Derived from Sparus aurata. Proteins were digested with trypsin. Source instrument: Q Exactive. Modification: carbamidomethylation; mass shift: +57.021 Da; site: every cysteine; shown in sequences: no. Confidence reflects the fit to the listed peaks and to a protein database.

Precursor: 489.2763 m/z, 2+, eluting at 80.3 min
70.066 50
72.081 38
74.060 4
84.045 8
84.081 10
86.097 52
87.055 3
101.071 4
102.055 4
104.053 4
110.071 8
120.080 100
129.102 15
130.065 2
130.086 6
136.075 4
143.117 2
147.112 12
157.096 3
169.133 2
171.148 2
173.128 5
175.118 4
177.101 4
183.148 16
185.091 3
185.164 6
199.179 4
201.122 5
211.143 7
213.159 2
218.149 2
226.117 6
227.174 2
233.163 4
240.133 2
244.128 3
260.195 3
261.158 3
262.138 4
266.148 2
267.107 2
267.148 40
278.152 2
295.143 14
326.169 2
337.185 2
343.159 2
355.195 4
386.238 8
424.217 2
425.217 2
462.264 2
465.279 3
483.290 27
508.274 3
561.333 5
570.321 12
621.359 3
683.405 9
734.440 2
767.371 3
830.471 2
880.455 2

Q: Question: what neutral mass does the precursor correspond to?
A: By the relation M = (m/z − 1.00728) × 2, M is 976.538 Da.

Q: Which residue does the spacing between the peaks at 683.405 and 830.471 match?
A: The two peaks differ by 147.066; this matches phenylalanine (F), residue mass 147.068.

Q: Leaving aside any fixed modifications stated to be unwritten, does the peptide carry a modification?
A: No reportable modification.

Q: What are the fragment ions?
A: imm. P 70.066, imm. K-NH3 84.081, imm. L/I 86.097, imm. F 120.080, y1-H2O 129.102, y1-NH3 130.086, y1 147.112, internal-SP-CO 157.096, internal-SP 185.091, y2-NH3 201.122, y2 218.149, internal-FL-CO 233.163, internal-PAA 240.133, internal-FL 261.158, internal-PPA 266.148, a2 267.148, b2 295.143, internal-PPAA 337.185, y4 386.238, y5 483.290, y6 570.321, y7 683.405, y8 830.471

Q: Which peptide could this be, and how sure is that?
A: FFLSPPAAK
Confidence in the match: 0.99

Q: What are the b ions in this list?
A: b2.

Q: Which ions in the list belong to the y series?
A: y1, y2, y4, y5, y6, y7 and y8.

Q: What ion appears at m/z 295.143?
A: Ion: b2. m/z: 295.143. Corresponds to the first 2 residues (FF), charge 1+.